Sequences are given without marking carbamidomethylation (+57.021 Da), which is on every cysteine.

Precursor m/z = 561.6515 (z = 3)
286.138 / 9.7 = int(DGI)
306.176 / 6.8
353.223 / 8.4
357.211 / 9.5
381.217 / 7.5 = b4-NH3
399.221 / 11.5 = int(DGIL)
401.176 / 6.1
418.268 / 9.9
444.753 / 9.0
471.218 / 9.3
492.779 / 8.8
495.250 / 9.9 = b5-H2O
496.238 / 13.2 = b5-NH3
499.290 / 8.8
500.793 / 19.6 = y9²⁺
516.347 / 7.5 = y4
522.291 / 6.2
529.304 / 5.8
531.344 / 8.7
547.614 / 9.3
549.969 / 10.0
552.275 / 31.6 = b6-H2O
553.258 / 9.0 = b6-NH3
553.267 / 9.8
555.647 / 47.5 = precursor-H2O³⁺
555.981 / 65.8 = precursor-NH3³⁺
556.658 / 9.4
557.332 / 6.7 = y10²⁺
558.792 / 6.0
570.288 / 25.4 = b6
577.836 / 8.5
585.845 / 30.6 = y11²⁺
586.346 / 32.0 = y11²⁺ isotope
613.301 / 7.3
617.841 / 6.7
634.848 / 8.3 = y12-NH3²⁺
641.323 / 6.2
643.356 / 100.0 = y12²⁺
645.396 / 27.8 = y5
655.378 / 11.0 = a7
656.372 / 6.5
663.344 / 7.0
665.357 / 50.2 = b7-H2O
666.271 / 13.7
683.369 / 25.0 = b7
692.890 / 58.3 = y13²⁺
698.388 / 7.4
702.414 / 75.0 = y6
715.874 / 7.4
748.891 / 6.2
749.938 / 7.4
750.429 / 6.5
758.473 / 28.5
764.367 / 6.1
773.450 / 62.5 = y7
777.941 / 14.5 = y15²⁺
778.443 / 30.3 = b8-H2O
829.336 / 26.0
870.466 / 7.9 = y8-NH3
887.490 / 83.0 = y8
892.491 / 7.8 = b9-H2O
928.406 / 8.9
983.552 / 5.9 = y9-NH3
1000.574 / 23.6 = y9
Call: QGIVDGILNAGEQLKK - 99%
Mods: none; Molecular formula: C73H127N21O24; Monoisotopic mass: 1681.9363 Da; Mass error: -2.1 ppm; Explained intensity: 75%; Bond coverage: 11 of 15; Neutral mass: 1681.933 Da

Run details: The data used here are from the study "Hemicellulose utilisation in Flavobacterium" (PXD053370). The material is from Flavobacterium sp. F52. The sample: material: whole cells; medium: minimal A medium with glucose. Digestion was done with trypsin. The instrument in this experiment was Orbitrap Fusion.